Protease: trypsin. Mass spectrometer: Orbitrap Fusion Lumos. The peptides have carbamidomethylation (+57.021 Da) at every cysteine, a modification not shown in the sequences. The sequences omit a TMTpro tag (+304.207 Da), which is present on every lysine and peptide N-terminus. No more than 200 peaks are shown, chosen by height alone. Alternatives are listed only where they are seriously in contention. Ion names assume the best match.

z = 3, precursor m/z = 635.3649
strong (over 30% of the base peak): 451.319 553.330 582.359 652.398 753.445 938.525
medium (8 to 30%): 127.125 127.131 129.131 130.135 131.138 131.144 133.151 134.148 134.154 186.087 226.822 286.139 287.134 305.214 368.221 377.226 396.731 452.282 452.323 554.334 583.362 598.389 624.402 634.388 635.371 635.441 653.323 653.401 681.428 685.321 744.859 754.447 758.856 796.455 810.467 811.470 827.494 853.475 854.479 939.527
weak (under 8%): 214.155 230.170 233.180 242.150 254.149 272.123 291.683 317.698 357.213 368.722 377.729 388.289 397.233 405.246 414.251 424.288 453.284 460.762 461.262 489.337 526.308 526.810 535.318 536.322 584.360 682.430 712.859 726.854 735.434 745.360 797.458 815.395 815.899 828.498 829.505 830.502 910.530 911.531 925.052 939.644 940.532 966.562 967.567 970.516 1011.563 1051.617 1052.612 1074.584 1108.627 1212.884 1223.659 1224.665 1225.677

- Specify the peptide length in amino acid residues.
  Its length is 12 residues.

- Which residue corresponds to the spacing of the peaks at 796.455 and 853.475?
  Observed difference: 57.020. Matching residue: glycine (G). Residue mass: 57.021.

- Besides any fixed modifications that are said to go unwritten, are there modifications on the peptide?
  No modifications to list.

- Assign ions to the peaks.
  reporter ion (127.125); reporter ion (127.131); reporter ion (129.131); reporter ion (130.135); reporter ion (131.138); reporter ion (131.144); reporter ion (133.151); reporter ion (134.148); reporter ion (134.154); internal GQ (186.087); internal QL-CO (214.155); internal QL (242.150); internal GDV (272.123); internal LGD (286.139); internal TGQ (287.134); y2++ (291.683); intact tag (305.214); a1+ (424.288); y1+ (451.319); b1+ (452.282); y1+ isotope (452.323); b1+ isotope (453.284); b2-H2O+ (535.318); b2-H2O+ isotope (536.322); b2+ (553.330); b2+ isotope (554.334); y2+ (582.359); y2+ isotope (583.362); y2+ 2nd isotope (584.360); a3+ (624.402); b3+ (652.398); b3+ isotope (653.401); y3+ (681.428); y3+ isotope (682.430); b4-H2O+ (735.434); b4+ (753.445); b4+ isotope (754.447); y4+ (796.455); y4+ isotope (797.458); b5+ (810.467); b5+ isotope (811.470); y5+ (853.475); y5+ isotope (854.479); a6+ (910.530); a6+ isotope (911.531); b6+ (938.525); b6+ isotope (939.527); b6+ 2nd isotope (940.532); y6+ (966.562); y6+ isotope (967.567); b7+ (1051.617); b8+ (1108.627); b9+ (1223.659); b9+ isotope (1224.665); b9+ 2nd isotope (1225.677)

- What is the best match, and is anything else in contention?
  FTVTGQLGDVMK [99%]

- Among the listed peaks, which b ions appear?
  b1, b2, b3, b4, b5, b6, b7, b8 and b9.

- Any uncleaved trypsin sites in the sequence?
  Count: 0.

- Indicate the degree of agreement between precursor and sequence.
  Calculated m/z 635.3651 implies an error of -0.3 ppm.